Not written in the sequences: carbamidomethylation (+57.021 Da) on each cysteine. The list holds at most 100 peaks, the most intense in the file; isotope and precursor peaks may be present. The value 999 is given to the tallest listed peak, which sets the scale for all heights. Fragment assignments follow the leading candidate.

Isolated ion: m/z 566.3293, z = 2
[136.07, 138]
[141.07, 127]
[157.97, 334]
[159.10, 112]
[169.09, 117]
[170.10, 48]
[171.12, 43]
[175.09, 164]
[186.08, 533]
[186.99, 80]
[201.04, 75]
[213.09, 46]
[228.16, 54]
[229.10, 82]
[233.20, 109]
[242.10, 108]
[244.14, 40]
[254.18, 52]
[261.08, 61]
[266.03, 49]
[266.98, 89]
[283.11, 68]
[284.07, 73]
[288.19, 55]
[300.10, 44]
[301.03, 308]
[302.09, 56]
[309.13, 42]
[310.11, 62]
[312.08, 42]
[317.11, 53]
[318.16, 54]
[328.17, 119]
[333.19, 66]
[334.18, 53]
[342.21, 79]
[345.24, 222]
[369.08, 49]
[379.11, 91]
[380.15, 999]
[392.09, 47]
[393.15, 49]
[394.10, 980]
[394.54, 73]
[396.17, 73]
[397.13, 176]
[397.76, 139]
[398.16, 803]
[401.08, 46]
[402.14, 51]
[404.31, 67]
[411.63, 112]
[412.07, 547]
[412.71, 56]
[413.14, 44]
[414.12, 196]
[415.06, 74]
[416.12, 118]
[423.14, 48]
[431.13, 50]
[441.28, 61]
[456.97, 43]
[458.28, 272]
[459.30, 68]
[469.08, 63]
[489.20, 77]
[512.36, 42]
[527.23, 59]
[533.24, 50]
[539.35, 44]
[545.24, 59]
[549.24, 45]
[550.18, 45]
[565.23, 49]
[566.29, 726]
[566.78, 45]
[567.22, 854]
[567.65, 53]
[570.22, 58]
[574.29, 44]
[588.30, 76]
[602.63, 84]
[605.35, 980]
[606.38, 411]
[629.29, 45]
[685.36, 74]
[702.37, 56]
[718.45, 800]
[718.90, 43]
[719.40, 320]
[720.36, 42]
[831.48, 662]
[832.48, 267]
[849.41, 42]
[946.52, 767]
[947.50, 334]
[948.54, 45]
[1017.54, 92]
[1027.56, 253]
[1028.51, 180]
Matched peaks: 175.09 = y1 +R | 288.19 = y2 +I | 345.24 = y3 +G | 458.28 = y4 +L | 605.35 = y5 +F | 718.45 = y6 +I | 831.48 = y7 +L | 946.52 = y8 +D | 1017.54 = y9 +A | 186.08 = b2 +NA | 301.03 = b3 +D | 414.12 = b4 +L | 527.23 = b5 +I | 328.17 = y3-NH3 | 441.28 = y4-NH3 | 588.30 = y5-NH3 | 169.09 = b2-NH3 | 283.11 = b3-H2O | 284.07 = b3-NH3 | 396.17 = b4-H2O | 397.13 = b4-NH3 | 157.97 = a2 | 415.06 = b4 isotope | 459.30 = y4 isotope | 606.38 = y5 isotope | 832.48 = y7 isotope | 947.50 = y8 isotope
Likeliest peptide: NADLIFLGIR 0.99
Calculated monoisotopic mass: 1130.6448 Da; Species: Trichodesmium erythraeum; Measured neutral mass: 1130.644 Da; Stretches of unproven order: none

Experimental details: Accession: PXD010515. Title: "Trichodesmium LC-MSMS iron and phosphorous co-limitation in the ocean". Taxon: Trichodesmium erythraeum IMS101. Recorded for this sample: strain: IMS101. Proteolysis: trypsin. Instrument of acquisition: Orbitrap Fusion. Fragment tolerance: 0.5 m/z.